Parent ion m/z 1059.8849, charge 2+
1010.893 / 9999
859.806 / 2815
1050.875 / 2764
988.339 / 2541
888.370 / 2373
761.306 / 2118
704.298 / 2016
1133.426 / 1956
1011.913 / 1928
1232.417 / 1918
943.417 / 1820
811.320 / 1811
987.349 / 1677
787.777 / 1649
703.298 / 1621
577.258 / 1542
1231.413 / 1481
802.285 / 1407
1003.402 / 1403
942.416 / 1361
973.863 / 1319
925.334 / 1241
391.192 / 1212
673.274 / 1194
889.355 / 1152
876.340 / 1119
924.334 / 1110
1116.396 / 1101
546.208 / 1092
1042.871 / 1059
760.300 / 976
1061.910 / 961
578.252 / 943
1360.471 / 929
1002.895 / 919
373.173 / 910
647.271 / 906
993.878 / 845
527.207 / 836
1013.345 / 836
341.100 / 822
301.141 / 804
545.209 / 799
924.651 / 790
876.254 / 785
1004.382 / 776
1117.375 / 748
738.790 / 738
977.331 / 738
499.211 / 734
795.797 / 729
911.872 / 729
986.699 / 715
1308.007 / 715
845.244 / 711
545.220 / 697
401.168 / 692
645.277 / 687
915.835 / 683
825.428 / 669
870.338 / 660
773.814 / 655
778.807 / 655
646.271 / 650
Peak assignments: 391.192 y3, 577.258 y5, 987.349 y9, 1116.396 y10, 1231.413 y11, 787.777 y14++, 859.806 y16++, 924.334 y17++, 973.863 y18++, 401.168 b4, 545.220 b6, 673.274 b7, 760.300 b8, 888.370 b9, 1003.402 b10, 646.271 y6-H3PO4, 703.298 y7-H3PO4, 889.355 y9-H3PO4, 1133.426 y11-H3PO4, 738.790 y14-H3PO4++, 915.835 y17-NH3++, 527.207 b6-H2O, 373.173 a4, 1010.893 prec-H3PO4++, 1050.875 prec-H2O++, 1232.417 y11 isotope
Proposed sequence: GDVEGSQSQDEGEGS[Phospho]GESER, almost certain
Chemical formula: C76H120N25O44P
Monoisotopic mass: 2117.7659 Da
Mass error: -5.0 ppm
Explained intensity: 53%
Cleavages seen: 11 of 19
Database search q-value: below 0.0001
Measured neutral mass: 2117.755 Da
Stretches of unproven order: G1-D2, G5-S6, G12-S15, G16-E17, S18-R20

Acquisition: This one is from Homo sapiens. Proteolytic enzyme: trypsin. MS/MS acquired on autoflex.